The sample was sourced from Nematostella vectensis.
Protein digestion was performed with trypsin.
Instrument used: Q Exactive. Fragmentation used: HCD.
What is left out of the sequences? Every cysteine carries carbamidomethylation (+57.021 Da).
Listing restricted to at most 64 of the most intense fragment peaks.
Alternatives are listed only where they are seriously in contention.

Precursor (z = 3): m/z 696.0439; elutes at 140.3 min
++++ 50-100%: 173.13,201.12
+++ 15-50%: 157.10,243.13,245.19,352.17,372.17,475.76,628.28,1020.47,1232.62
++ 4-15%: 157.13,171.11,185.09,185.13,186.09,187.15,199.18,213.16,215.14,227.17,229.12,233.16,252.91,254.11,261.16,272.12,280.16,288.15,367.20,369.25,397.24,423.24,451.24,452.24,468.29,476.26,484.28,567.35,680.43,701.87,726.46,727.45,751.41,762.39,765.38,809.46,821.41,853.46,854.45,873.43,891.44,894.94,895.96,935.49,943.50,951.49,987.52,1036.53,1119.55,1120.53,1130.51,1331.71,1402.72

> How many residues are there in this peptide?
Number of residues: 20.

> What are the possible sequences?
#1 SLSPSLVAVLVEEGAHHLDL (0.99)

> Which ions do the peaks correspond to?
173.13 (a2), 201.12 (b2), 229.12 (y2-H2O), 254.11 (internal SPS-H2O), 272.12 (internal SPS), 288.15 (b3), 367.20 (b4-H2O), 397.24 (internal PSLV), 567.35 (internal PSLVAV), 701.87 (y13++), 751.41 (y14++), 762.39 (y7), 873.43 (y8-H2O), 891.44 (y8), 943.50 (y18++), 1020.47 (y9), 1119.55 (y10), 1232.62 (y11), 1331.71 (y12), 1402.72 (y13)

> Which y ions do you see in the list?
y7, y8, y9, y10, y11, y12, y13, y14 and y18.

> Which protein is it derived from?
Lysosomal Pro-X carboxypeptidase (NEMVEDRAFT_v1g120931, A7SJW1), residues 385 to 404.

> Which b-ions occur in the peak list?
b2 and b3.